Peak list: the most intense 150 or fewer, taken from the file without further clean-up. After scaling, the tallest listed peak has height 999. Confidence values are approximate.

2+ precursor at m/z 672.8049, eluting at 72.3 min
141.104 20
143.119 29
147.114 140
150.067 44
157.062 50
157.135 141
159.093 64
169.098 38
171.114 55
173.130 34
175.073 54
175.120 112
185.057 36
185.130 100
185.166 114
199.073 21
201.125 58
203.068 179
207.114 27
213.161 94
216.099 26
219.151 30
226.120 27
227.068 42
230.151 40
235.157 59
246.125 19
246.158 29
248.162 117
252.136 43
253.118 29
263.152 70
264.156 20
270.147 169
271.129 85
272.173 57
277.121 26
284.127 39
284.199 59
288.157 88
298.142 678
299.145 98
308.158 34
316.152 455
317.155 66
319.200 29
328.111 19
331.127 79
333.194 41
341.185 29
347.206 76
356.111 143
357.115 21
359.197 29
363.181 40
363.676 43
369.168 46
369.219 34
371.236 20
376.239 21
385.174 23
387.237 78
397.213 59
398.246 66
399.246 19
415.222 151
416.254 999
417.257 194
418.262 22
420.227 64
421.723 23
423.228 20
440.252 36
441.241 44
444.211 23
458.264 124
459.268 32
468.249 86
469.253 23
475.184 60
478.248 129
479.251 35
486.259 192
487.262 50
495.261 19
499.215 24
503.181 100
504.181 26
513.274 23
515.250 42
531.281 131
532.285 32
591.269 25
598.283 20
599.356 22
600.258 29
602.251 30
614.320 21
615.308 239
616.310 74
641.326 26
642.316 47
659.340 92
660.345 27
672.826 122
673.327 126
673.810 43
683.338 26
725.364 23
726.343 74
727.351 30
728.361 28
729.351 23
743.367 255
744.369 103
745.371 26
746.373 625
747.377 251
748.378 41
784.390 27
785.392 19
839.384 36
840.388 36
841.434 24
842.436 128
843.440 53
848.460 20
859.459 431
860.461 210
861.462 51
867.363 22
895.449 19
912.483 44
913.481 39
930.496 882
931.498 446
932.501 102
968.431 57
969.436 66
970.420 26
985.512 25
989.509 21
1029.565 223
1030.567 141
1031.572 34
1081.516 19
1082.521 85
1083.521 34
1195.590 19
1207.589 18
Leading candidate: [Gln->pyro-Glu]-QDEFVQHMTAR
Confidence: 90%
Lower-ranked matches: none
Molecular formula: C57H85N17O19S
Source protein: ATPase V1 complex subunit H C-terminal domain-containing protein (733031, A0A8R2M4V1)
Location: 141-151
Organism: Bombyx mori
Peak labels:
mz,ion
175.120,y_1 +R
246.158,y_2 +A
347.206,y_3 +T
478.248,y_4 +M
615.308,y_5 +H
308.158,y_5++
743.367,y_6 +Q
842.436,y_7 +V
421.723,y_7++
989.509,y_8 +F
495.261,y_8++
227.068,b_2 +[Gln->pyro-Glu]-QD
356.111,b_3 +E
503.181,b_4 +F
602.251,b_5 +V
867.363,b_7 +QH
598.283,y_5-NH3
726.343,y_6-NH3
363.181,y_6-H2O++
363.676,y_6-NH3++
199.073,a_2
475.184,a_4
357.115,b_3 iso1
479.251,y_4 iso1
504.181,b_4 iso1
616.310,y_5 iso1
727.351,y_6-NH3 iso1
728.361,y_6-NH3 iso2
744.369,y_6 iso1
745.371,y_6 iso2
843.440,y_7 iso1
Likely also present: DSLVAISQDPATK/2 at m/z 672.86, with y_1 147.114, b_2 203.068, y_2 248.162, b_3 316.152, y_3 319.200, b_4 415.222, y_4 416.254, b_5 486.259, y_5 531.281, y_6 659.340, y_7 746.373, y_8 859.459, y_9 930.496, y_10 1029.565

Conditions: The biological material was derived from Bombyx mori. Recorded for this sample: material: whole animal; time: egg, freshly laid (white); stage: egg. The protein sample was treated with trypsin for digestion. Instrument: Orbitrap Exploris 480; fragmentation: HCD.